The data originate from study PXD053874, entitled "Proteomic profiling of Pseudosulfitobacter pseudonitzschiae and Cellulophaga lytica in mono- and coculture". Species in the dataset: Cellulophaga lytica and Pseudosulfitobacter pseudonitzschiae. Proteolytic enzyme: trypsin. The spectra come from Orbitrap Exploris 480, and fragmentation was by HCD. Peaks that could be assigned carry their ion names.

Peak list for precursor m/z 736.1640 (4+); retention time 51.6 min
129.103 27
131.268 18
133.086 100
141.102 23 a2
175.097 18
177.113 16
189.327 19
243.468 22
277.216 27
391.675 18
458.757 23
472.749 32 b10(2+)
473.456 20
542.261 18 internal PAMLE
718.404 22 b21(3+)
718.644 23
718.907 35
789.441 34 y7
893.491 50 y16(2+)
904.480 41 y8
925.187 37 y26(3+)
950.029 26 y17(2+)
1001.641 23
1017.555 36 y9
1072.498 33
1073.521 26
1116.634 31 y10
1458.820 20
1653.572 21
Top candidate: APSGGPLVQHVLPAMLEKVLDGTITIER [0.90]
Mods: none | Monoisotopic mass: 2940.6107 Da | Precursor mass error: +5.5 ppm | Intensity explained: 42% | Cleavages seen: 8 of 27 | From protein: Dihydroorotase, multifunctional complex type (Celly_0991, F0RE58) | Location: 325-352 | Protein's organism: Cellulophaga lytica | Neutral mass: 2940.627 Da